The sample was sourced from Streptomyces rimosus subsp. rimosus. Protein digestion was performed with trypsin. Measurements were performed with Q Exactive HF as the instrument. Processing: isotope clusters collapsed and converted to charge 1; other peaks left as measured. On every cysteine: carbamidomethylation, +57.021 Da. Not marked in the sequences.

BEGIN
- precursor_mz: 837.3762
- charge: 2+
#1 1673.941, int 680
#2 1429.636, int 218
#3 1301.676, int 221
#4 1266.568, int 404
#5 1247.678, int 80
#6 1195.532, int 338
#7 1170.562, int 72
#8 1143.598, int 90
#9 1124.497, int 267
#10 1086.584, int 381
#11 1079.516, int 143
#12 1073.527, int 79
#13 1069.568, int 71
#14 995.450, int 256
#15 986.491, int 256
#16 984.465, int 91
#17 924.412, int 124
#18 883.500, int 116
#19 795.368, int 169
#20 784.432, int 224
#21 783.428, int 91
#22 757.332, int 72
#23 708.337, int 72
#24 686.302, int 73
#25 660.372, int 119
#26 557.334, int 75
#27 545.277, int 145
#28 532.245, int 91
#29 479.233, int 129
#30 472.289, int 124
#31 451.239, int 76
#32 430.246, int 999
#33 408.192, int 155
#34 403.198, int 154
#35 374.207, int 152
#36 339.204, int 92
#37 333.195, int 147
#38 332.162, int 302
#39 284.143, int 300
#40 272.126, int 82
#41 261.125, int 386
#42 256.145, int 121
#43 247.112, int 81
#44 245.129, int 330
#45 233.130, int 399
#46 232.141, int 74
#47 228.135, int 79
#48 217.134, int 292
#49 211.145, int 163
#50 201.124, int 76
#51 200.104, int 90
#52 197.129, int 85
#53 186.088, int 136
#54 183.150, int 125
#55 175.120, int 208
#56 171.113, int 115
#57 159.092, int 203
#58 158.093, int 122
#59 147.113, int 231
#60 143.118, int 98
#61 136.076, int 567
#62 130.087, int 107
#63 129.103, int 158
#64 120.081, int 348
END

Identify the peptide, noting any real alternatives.
FPYAAEAESYDPWK (confident, 99%)

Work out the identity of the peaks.
m/z 147.113: y1
m/z 333.195: y2
m/z 430.246: y3
m/z 545.277: y4
m/z 708.337: y5
m/z 795.368: y6
m/z 924.412: y7
m/z 995.450: y8
m/z 1124.497: y9
m/z 1195.532: y10
m/z 1266.568: y11
m/z 1429.636: y12
m/z 245.129: b2
m/z 408.192: b3
m/z 479.233: b4
m/z 129.103: y1-H2O
m/z 130.087: y1-NH3
m/z 217.134: a2
m/z 451.239: a4
m/z 233.130: internal PY-CO
m/z 256.145: internal PW-CO
m/z 261.125: internal PY
m/z 272.126: internal AAE
m/z 284.143: internal PW
m/z 332.162: internal PYA
m/z 403.198: internal PYAA
m/z 532.245: internal PYAAE
m/z 120.081: Imm-F
m/z 136.076: Imm-Y
m/z 159.092: Imm-W